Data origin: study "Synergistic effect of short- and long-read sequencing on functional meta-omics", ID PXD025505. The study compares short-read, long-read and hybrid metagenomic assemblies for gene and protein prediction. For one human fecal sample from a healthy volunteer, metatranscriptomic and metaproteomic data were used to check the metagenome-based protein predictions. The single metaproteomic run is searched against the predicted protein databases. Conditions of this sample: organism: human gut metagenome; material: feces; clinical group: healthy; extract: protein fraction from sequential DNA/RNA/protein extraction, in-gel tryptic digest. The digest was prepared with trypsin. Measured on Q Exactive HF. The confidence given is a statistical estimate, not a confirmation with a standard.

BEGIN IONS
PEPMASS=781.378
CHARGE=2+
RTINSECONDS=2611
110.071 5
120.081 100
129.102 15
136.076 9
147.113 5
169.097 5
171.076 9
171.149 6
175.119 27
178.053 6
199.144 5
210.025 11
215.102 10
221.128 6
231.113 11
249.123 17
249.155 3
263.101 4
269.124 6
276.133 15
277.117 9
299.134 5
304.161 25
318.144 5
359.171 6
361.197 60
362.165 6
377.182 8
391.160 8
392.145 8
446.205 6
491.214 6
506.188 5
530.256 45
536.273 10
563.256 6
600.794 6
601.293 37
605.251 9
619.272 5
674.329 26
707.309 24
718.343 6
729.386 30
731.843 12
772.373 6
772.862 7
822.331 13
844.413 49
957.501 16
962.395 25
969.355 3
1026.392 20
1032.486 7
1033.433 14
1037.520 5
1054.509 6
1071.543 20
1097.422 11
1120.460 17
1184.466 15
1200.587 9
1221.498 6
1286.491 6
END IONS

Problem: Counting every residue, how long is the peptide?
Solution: It has 13 residues.

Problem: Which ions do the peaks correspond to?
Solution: y1 +R = 175.12 | y2 +E = 304.16 | y4 +PE = 530.26 | y5 +A = 601.29 | y6 +K = 729.39 | y7 +D = 844.41 | y8 +I = 957.50 | y9 +N = 1071.54 | y9^2+ = 536.27 | y10 +E = 1200.59 | y10^2+ = 600.79 | y11^2+ +F = 674.33 | y12^2+ +D = 731.84 | b2 +VD = 215.10 | b3 +F = 362.17 | b4 +E = 491.21 | b5 +N = 605.25 | b6 +I = 718.34 | b9 +DKA = 1032.49 | y9-NH3 = 1054.51 | p-H2O^2+ = 772.37 | p-NH3^2+ = 772.86 | internal AP = 169.10 | internal FE-CO = 249.12 | internal DF = 263.10 | internal FE = 277.12 | internal FEN = 391.16 | internal DFE = 392.15 | internal DFEN = 506.19 | imm F = 120.08

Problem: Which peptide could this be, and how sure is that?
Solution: VDFENIDKAPEER [99%]

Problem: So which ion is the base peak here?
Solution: The peak at m/z 120.081 is assigned to imm F, which represents the immonium ion of phenylalanine.

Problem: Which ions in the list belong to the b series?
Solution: b2, b3, b4, b5, b6 and b9.

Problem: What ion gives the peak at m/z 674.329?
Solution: m/z 674.329 is assigned as y11^2+, that is, the last 11 residues (FENIDKAPEER), charge 2+.

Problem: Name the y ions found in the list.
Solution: y1, y2, y4, y5, y6, y7, y8, y9, y10, y11 and y12.